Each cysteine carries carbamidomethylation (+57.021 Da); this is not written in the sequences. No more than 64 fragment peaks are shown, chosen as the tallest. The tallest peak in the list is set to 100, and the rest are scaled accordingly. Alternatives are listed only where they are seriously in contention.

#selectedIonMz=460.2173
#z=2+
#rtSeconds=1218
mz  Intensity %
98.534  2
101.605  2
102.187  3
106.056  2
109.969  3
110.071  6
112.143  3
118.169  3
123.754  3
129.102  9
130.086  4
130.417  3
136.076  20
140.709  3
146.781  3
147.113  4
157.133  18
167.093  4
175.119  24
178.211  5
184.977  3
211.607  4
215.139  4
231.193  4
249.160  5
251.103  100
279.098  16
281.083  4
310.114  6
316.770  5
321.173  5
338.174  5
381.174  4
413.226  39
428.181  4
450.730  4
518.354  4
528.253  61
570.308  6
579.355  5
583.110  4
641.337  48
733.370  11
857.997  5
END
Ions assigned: 175.119 [y1+] | 413.226 [y3+] | 528.253 [y4+] | 641.337 [y5+] | 321.173 [y5++] | 279.098 [b2+] | 251.103 [a2+] | 110.071 [imm H] | 136.076 [imm Y]
Top candidate: DYIDTHR (prob. 90%)
Modifications: none; Theoretical neutral mass: 918.4195 Da; Precursor mass error: +0.5 ppm; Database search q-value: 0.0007

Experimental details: Organism(s): Flavobacterium johnsoniae UW101. Sample details: strain: UW101; extract: SDS-PAGE gel bands, trypsin digest. The proteins underwent trypsin digestion. Measured on Orbitrap Fusion Lumos.